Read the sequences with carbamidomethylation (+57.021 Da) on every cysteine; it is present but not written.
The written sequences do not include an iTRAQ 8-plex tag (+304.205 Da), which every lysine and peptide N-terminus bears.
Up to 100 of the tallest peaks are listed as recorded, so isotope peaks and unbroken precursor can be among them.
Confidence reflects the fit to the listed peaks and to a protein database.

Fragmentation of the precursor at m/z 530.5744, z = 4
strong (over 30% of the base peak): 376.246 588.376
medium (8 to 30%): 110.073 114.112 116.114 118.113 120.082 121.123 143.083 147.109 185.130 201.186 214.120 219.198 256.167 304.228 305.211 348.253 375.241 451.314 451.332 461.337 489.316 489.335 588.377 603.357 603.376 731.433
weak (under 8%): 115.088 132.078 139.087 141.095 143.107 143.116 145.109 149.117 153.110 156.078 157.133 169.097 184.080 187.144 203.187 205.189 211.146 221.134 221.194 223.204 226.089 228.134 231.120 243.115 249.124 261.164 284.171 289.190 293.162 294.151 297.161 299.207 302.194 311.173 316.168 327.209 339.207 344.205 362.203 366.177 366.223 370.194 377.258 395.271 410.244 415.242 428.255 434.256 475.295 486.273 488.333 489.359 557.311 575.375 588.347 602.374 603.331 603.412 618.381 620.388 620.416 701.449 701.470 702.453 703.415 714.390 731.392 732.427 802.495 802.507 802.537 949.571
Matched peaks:
ion	m/z
y1+ +K	451.31
y2+ +H	588.38
y3+ +I	701.47
y4+ +T	802.51
y5+ +F	949.57
y5++	475.30
b1+ +A	376.25
b2+ +I	489.34
b3+ +N	603.38
b4+ +Q	731.43
a1+	348.25
a2+	461.34
a3+	575.38
int. AAA	214.12
int. IAA	256.17
imm. H	110.07
whole tag	305.21
tag reporter	114.11
tag reporter	116.11
tag reporter	118.11
tag reporter	121.12
Top hit: AINQIAAALFTIHK
Reliability: near certain
Not ruled out: -
Chemical formula: C84[13C]14H163N25[15N]2O24
From protein: Nck-associated protein 1 (NCKAP1, A0ABI7Z1X5)
Protein positions: 1041-1054
Protein's organism: Felis catus
Observed mass: 2118.268 Da

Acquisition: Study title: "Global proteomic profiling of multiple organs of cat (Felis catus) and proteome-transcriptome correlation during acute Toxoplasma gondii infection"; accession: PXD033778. The biological material was derived from Felis catus. Conditions of this sample: time: 7 days post-infection. Digestion enzyme: trypsin. Instrument used: TripleTOF 5600.